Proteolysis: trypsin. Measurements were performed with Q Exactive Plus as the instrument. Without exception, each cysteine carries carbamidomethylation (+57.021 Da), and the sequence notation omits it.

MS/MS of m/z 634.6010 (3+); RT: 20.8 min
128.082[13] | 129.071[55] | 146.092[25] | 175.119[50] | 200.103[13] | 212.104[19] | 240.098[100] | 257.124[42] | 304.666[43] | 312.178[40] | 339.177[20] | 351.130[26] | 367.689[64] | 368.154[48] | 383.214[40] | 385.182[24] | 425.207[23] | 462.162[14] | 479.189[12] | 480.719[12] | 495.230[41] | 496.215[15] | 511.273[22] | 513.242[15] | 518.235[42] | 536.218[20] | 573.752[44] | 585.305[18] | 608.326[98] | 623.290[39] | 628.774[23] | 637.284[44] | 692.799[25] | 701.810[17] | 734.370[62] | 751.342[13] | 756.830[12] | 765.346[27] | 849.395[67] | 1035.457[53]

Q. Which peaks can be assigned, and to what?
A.
175.119: y1
312.178: y2
383.214: y3
511.273: y4
608.326: y5
304.666: y5^2
257.124: b2
385.182: b3
513.242: b4
339.177: y6-H3PO4^2
734.370: y7-H3PO4
367.689: y7-H3PO4^2
849.395: y8-H3PO4
1035.457: y10-H3PO4
518.235: y10-H3PO4^2
240.098: b2-NH3
368.154: b3-NH3
495.230: b4-H2O
496.215: b4-NH3
623.290: b5-H2O
751.342: b6-H2O
200.103: QA internal

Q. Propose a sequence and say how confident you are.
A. QQQQQQGEDGS[Phospho]PQAHR (prob. 0.99)

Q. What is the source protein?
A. Androgen receptor (AR, P10275), residues 86 to 101.

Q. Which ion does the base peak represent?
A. What appears at m/z 240.098 is b2-NH3, namely the first 2 residues (QQ), charge 1+ after loss of ammonia.

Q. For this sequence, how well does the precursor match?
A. By calculation the m/z is 634.6011, which means an error of -0.1 ppm.